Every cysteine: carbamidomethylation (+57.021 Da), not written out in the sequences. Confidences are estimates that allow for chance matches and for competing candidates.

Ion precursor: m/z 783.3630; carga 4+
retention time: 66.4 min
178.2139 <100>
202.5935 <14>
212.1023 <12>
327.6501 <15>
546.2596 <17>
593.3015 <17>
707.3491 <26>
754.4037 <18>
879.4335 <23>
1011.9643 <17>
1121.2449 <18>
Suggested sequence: SNNVEM[+15.9949]DWVLK[+114.0429]HTGPNSPDTANDGFVR
Est. probability: 0.60
Competing matches: none
Measured neutral mass: 3129.423 Da
Peak identities:
178.2139 <100> = ?
202.5935 <14> = ?
212.1023 <12> = ?
327.6501 <15> = ?
546.2596 <17> = y10^2
593.3015 <17> = y5
707.3491 <26> = y6
754.4037 <18> = ?
879.4335 <23> = y8
1011.9643 <17> = b17-NH3^2
1121.2449 <18> = ?

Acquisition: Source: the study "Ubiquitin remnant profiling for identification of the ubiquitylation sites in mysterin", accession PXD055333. Species: Homo sapiens. Conditions of this sample: strain: HEK293T; material: cells; genotype: mysterin ATPase mutant (K2426A/K2775A) overexpression; extract: K-ε-GG ubiquitin remnant peptide enrichment. Proteins were cut into peptides with trypsin. Fragmentation: HCD; instrument: Orbitrap Fusion Lumos.